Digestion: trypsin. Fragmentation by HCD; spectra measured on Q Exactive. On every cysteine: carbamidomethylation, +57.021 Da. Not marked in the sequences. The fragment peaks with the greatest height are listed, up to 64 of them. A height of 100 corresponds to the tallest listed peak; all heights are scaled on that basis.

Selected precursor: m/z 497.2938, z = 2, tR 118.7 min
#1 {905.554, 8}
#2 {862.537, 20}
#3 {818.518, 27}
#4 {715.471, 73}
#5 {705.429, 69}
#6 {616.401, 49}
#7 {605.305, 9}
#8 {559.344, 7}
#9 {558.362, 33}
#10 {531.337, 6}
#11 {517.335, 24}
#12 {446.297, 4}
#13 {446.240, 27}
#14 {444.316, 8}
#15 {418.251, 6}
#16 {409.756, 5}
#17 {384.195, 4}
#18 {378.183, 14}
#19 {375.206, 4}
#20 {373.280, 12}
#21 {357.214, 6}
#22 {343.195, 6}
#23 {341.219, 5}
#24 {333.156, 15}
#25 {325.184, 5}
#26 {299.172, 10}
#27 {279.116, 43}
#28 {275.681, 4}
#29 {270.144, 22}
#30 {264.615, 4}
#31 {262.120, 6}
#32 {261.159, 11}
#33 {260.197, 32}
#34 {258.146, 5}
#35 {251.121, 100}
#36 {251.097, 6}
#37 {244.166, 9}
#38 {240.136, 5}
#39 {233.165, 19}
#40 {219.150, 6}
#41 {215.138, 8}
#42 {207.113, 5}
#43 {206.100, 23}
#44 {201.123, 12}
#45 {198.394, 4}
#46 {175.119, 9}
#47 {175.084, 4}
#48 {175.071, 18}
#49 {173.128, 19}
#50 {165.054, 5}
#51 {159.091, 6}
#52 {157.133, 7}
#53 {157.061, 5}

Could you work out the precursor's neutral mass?
Subtract 1.00728 from the m/z and multiply the result by 2: 992.573 Da.

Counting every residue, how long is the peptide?
The peptide is 9 residues long.

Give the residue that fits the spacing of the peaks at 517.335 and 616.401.
Subtraction gives 99.066, which matches the residue mass of valine (V) (99.068).

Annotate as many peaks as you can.
251.121 a2, 715.471 y7, 616.401 y6, 279.116 b2, 260.197 y2, 517.335 y5, 862.537 y8, 173.128 int SI-CO, 378.183 b3, 373.280 y3, 201.123 int SI, 343.195 int VVGS, 357.214 int VGSI, 258.146 int GSI, 240.136 int GSI-H2O

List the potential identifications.
MFVVGSILK (99%)

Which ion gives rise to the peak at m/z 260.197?
m/z 260.197 = y2; the last 2 residues (LK), charge 1+.

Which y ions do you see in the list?
y2, y3, y5, y6, y7 and y8.

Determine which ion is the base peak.
The peak at m/z 251.121 is a2: the first 2 residues (MF), charge 1+, minus CO.